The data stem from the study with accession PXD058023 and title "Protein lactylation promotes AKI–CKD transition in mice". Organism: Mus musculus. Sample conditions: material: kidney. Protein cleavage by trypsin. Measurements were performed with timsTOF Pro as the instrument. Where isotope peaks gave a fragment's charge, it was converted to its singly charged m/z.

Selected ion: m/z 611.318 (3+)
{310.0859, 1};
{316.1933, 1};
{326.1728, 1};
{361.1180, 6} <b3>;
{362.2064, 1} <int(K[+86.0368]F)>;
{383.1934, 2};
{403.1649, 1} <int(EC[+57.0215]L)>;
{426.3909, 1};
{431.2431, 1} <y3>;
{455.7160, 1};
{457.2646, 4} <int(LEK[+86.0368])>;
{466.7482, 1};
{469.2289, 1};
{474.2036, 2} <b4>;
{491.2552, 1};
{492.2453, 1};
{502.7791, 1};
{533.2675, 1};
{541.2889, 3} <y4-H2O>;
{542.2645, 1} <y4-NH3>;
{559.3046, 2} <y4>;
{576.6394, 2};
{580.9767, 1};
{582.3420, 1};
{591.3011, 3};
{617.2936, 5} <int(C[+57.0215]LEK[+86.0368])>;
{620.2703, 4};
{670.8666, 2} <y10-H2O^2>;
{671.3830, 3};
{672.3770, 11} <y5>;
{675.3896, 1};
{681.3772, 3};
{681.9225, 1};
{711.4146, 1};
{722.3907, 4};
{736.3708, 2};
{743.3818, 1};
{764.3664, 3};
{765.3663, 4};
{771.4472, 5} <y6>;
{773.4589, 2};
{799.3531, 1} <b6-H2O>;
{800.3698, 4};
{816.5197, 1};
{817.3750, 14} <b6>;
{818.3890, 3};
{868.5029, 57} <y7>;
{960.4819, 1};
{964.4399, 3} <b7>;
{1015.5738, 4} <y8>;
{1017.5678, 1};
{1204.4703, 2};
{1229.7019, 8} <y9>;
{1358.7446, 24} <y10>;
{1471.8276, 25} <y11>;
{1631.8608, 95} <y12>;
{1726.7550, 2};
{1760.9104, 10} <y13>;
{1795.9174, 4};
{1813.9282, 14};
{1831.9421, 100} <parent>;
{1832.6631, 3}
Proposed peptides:
- AEC[+57.0215]LEK[+86.0368]FPVIQHFK - 0.90
Modifications: carbamidomethylation on C3 and hydroxyisobutyrylation on K6 | Calculated monoisotopic mass: 1830.9338 Da | Explained intensity: 82% | Bonds covered: 11 of 13 | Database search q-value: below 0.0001 | Protein's organism: Mus musculus | Residues the ladder does not order: H12-K14